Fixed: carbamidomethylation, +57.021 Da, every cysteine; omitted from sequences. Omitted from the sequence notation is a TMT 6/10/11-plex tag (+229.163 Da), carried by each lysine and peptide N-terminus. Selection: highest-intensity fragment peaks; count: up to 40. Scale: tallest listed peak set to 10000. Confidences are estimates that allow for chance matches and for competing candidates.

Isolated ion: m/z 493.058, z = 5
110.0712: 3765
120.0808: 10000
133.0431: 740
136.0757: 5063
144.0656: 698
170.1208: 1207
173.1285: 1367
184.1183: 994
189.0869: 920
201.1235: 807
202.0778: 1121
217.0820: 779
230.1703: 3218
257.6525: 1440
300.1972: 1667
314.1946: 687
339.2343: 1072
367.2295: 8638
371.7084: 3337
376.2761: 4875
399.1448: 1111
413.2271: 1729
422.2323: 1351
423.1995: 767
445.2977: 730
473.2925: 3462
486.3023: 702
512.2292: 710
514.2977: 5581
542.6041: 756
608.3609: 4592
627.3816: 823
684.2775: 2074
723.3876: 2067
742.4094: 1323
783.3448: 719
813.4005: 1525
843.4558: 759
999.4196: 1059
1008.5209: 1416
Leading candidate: HFLDTVCTHIGDLDYS[-18.0106]K
Certainty: 90%
Mods: dehydration on S16; Monoisotopic mass: 2460.2513 Da; Bond coverage: 11 of 16; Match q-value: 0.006; Stretches of unproven order: V6-I10, G11-D12
Ions assigned:
* 110.0712 = immonium H
* 120.0808 = immonium F
* 133.0431 = immonium C(cam)
* 136.0757 = immonium Y
* 173.1285 = int TV-CO
* 184.1183 = b1^2+
* 189.0869 = int DT-CO
* 201.1235 = int TV
* 217.0820 = int DT
* 230.1703 = intact tag
* 257.6525 = b2^2+
* 314.1946 = b3^2+
* 339.2343 = a1
* 367.2295 = b1
* 371.7084 = b4^2+
* 376.2761 = y1
* 399.1448 = int CTH
* 413.2271 = b5-H2O^2+
* 422.2323 = b5^2+
* 423.1995 = int HIGD
* 445.2977 = y2
* 486.3023 = a2
* 512.2292 = int CTHI
* 514.2977 = b2
* 542.6041 = b12^3+
* 608.3609 = y3
* 627.3816 = b3
* 723.3876 = y4
* 742.4094 = b4
* 813.4005 = b12^2+
* 843.4558 = b5
* 1008.5209 = y7

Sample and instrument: In terms of species, the sample is from Chryseobacterium sp. P567. Sample details: strain: WX1; material: cells; time: 24 h; medium: doxycycline degradation medium. enzyme=trypsin. The instrument in this experiment was Orbitrap Exploris 480; ions were fragmented by HCD.